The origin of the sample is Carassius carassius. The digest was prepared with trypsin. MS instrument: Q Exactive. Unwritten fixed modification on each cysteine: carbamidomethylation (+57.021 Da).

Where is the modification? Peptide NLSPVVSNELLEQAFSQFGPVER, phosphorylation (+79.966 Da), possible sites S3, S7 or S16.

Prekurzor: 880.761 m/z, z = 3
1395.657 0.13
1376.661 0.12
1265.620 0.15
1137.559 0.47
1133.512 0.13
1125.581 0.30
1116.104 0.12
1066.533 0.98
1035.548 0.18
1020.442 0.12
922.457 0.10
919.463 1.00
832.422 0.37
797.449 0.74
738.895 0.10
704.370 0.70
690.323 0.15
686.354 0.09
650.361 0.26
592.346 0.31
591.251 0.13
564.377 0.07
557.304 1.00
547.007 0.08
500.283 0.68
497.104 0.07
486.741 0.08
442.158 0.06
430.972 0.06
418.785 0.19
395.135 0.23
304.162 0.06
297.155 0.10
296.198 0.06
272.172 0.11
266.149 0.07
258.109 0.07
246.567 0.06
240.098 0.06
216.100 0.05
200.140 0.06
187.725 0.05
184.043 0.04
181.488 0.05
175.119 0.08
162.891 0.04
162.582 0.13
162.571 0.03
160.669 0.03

site: S3 | peptide: NLS(+79.97)PVVSNELLEQAFSQFGPVER. Ion evidence (b3 at 395.135, b5 at 591.251 and b6 at 690.323) fits S3, not S7. S3 accounts for y8 at 919.463, y9 at 1066.533 and y10 at 1137.559, which S16 cannot do.

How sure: very high
Matched peaks: y1 at 175.12, a2 at 200.14, int. SQ at 216.10, int. EQ-H2O at 240.10, int. EQ at 258.11, int. PVV at 296.20, b3-H3PO4 at 297.16, y2 at 304.16, b3 at 395.14, y4 at 500.28, y5 at 557.30, b5 at 591.25, b6-H3PO4 at 592.35, y6-H2O at 686.35, b6 at 690.32, y6 at 704.37, y7 at 832.42, y8 at 919.46, b9-H3PO4 at 922.46, b9 at 1020.44, b10-H3PO4 at 1035.55, y9 at 1066.53, b10 at 1133.51, y10 at 1137.56, y11 at 1265.62, y12-H2O at 1376.66